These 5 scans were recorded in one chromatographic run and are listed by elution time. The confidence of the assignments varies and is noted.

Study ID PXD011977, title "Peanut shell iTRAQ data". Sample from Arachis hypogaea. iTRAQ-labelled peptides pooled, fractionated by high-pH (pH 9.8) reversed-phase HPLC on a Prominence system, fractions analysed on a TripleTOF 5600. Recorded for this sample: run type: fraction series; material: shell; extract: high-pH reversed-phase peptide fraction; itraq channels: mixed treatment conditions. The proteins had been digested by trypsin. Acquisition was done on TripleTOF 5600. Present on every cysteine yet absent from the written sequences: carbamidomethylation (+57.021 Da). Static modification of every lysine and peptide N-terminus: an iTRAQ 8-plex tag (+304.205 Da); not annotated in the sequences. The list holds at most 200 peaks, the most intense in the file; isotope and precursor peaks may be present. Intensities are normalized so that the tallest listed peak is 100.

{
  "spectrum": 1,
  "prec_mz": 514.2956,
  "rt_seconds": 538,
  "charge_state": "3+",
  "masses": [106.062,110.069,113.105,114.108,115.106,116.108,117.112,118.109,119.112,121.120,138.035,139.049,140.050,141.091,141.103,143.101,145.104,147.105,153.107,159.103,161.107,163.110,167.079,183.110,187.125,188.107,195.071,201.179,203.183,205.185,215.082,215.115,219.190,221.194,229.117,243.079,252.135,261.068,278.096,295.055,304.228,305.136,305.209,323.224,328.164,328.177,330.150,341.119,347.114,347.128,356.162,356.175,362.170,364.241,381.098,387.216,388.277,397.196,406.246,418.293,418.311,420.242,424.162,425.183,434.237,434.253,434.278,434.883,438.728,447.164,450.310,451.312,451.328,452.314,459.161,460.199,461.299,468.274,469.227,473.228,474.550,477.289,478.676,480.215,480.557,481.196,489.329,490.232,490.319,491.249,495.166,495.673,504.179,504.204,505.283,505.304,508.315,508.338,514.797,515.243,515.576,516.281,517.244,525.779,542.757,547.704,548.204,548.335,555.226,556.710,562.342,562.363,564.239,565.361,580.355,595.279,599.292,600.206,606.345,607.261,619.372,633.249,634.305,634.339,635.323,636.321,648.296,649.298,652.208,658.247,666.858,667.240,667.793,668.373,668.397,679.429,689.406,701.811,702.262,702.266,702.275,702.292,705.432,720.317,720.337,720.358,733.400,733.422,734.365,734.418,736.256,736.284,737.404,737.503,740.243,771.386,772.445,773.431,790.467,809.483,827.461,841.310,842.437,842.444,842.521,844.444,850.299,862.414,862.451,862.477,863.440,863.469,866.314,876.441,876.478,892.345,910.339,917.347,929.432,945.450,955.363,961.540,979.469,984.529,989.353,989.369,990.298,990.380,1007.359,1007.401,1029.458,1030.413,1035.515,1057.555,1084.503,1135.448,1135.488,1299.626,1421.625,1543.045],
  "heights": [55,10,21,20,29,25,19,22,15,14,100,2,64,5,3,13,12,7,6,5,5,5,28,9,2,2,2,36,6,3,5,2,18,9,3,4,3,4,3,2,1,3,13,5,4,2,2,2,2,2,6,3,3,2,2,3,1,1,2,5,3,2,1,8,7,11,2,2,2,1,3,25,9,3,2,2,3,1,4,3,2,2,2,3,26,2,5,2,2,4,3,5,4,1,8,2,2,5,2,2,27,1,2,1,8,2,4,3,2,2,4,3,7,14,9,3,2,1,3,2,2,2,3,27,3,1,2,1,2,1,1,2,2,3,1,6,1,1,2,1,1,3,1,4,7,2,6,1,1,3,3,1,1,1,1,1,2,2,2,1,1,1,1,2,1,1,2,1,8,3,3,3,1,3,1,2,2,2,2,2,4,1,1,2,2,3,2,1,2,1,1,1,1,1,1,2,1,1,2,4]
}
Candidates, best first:
#1 EAEVEVEK, 90%
Interpreted peaks: 451.312 = y_1+ | 580.355 = y_2+ | 679.429 = y_3+ | 434.253 = b_1+ | 505.283 = b_2+ | 634.339 = b_3+ | 733.400 = b_4+ | 862.451 = b_5+ | 562.342 = y_2-H2O+ | 790.467 = y_4-H2O+ | 844.444 = b_5-H2O+ | 477.289 = a_2+ | 606.345 = a_3+ | 305.209 = intact tag | 113.105 = reporter | 114.108 = reporter | 115.106 = reporter | 116.108 = reporter | 117.112 = reporter | 118.109 = reporter | 119.112 = reporter | 121.120 = reporter | 452.314 = y_1+ isotope

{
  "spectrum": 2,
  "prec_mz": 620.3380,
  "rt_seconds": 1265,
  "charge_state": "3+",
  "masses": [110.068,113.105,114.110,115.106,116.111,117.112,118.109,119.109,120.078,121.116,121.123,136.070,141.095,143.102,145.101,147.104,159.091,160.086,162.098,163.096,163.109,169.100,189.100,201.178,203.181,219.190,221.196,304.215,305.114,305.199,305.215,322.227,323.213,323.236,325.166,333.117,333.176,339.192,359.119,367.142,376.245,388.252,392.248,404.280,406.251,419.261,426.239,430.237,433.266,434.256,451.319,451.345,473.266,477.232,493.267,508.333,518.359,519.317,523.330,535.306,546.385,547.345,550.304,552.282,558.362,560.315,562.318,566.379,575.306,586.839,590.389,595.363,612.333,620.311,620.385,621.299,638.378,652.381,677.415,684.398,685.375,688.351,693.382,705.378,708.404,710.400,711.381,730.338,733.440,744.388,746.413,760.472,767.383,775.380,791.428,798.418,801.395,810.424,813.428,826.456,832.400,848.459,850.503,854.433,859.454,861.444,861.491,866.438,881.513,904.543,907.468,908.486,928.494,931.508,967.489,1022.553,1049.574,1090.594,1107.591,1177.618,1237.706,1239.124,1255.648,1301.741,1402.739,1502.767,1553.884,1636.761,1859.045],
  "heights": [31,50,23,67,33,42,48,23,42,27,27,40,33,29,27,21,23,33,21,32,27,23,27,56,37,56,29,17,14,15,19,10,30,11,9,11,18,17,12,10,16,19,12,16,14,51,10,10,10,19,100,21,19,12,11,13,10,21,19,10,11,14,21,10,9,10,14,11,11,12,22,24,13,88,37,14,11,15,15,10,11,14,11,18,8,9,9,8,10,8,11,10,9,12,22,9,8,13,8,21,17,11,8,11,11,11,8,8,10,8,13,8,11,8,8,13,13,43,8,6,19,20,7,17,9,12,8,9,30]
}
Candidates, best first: no confident match

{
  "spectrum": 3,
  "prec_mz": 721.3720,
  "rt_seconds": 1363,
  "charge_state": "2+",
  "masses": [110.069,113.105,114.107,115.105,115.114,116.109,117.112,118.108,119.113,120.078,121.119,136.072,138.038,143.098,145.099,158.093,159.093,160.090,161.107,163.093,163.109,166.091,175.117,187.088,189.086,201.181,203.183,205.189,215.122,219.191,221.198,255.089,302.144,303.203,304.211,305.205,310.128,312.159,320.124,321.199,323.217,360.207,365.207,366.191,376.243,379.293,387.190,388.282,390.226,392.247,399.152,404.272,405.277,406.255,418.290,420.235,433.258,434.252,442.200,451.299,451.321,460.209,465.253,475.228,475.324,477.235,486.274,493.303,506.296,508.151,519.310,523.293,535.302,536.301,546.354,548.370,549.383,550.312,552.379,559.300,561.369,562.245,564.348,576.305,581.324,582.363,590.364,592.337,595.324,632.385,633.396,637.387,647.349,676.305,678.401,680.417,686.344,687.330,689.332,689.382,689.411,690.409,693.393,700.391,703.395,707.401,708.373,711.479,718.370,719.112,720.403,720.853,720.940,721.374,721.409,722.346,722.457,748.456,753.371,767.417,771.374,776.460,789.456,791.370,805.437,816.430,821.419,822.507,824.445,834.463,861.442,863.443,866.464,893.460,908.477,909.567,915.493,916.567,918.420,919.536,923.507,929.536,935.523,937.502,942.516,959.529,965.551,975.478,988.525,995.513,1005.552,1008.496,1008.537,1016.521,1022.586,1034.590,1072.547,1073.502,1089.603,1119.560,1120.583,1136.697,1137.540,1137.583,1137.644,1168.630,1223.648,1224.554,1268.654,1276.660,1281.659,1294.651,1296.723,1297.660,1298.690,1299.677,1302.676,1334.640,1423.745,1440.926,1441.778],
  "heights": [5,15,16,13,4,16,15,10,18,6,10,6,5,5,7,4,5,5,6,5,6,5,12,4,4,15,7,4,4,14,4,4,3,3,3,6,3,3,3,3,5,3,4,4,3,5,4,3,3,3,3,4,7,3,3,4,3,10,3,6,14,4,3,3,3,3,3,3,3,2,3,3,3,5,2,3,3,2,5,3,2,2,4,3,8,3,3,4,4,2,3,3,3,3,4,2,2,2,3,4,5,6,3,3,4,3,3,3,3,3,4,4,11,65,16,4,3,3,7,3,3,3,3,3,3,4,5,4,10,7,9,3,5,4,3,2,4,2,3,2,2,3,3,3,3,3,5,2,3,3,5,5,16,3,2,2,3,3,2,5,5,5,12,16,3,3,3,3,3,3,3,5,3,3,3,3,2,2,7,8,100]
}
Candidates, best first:
#1 EFGDLVSASGR, 70%
Interpreted peaks: 175.117 = y_1+ | 477.235 = y_5+ | 576.305 = y_6+ | 689.382 = y_7+ | 861.442 = y_9+ | 1008.496 = y_10+ | 434.252 = b_1+ | 581.324 = b_2+ | 753.371 = b_4+ | 866.464 = b_5+ | 158.093 = y_1-NH3+ | 302.144 = y_3-NH3+ | 460.209 = y_5-NH3+ | 406.255 = a_1+ | 721.374 = precursor++ | 113.105 = reporter | 114.107 = reporter | 115.105 = reporter | 115.114 = reporter | 116.109 = reporter | 117.112 = reporter | 118.108 = reporter | 119.113 = reporter | 121.119 = reporter

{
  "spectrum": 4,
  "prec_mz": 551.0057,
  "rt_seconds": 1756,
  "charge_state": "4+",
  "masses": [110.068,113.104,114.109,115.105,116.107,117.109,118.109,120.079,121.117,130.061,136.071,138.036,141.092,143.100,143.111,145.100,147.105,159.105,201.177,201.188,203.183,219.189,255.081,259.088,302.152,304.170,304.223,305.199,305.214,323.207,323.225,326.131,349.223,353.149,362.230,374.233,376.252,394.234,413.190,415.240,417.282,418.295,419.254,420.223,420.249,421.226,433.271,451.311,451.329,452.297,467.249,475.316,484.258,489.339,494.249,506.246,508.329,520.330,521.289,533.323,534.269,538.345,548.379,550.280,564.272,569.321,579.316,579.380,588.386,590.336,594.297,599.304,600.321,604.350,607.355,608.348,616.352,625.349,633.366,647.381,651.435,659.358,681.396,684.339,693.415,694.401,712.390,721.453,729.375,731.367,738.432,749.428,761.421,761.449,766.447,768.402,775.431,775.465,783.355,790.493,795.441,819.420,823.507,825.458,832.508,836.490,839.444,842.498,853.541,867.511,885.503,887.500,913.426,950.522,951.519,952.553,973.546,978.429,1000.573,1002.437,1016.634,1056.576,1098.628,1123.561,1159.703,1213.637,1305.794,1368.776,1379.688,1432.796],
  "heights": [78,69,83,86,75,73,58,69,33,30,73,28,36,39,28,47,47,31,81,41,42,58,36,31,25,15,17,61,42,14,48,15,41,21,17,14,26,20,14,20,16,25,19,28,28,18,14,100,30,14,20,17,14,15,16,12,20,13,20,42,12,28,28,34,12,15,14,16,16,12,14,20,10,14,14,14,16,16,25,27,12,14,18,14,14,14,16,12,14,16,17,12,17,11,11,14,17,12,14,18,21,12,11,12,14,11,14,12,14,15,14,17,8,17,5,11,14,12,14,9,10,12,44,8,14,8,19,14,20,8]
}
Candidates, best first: no peptide assigned

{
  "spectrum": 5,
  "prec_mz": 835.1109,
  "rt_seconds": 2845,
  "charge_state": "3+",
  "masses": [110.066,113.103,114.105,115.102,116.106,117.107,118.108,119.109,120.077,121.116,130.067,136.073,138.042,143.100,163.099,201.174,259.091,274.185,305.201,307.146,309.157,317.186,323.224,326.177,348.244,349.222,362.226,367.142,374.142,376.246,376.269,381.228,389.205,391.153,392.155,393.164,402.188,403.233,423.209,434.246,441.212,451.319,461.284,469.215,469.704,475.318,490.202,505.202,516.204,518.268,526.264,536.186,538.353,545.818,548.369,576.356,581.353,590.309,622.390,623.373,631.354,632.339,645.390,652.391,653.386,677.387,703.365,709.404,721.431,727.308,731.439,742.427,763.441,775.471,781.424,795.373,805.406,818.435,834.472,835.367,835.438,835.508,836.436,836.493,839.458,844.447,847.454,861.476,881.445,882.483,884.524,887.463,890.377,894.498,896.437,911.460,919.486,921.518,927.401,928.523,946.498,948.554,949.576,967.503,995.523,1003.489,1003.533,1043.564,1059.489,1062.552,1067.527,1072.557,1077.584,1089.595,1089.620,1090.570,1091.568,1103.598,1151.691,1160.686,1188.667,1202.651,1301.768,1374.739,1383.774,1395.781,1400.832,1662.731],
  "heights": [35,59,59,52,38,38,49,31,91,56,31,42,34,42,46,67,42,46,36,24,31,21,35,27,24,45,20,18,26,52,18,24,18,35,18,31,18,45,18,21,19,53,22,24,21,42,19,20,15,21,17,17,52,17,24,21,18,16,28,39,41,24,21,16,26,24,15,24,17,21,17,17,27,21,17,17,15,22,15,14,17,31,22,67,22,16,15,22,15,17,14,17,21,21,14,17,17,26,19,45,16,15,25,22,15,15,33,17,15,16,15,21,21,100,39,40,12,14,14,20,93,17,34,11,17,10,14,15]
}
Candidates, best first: unknown